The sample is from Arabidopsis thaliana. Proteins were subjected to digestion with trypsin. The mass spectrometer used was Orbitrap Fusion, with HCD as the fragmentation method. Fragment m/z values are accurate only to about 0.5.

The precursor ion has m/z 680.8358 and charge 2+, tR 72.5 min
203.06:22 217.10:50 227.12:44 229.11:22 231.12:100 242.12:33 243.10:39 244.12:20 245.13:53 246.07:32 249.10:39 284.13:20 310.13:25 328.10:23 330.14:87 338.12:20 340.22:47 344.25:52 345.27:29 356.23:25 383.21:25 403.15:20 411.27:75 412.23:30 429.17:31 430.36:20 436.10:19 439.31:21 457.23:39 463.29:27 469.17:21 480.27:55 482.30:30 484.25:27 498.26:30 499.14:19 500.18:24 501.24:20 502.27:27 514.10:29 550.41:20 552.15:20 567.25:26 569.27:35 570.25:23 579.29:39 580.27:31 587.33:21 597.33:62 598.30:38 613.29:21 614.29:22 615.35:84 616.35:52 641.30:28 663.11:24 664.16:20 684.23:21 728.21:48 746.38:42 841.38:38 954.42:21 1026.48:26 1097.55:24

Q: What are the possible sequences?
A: TDLVGEPELASVM
Estimated probability: 99%
Could also be: none

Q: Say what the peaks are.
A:
217.10,b2
231.12,y2-H2O
249.10,y2
330.14,b3
411.27,b4-H2O
429.17,b4
502.27,y5-H2O
587.33,a6
615.35,b6
746.38,y7
841.38,b8
954.42,b9

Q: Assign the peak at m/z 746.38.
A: Assignment for m/z 746.38: y7, i.e. the last 7 residues (PELASVM), charge 1+.

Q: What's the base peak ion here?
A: For m/z 231.12, the assignment is y2-H2O: the last 2 residues (VM), charge 1+ after loss of water.

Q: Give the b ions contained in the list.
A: b2, b3, b4, b6, b8 and b9.

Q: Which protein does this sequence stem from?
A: At1g15730/F7H2_7 (At1g15730, Q9LMR1), residues 254 to 266 (shared; other genes: 2).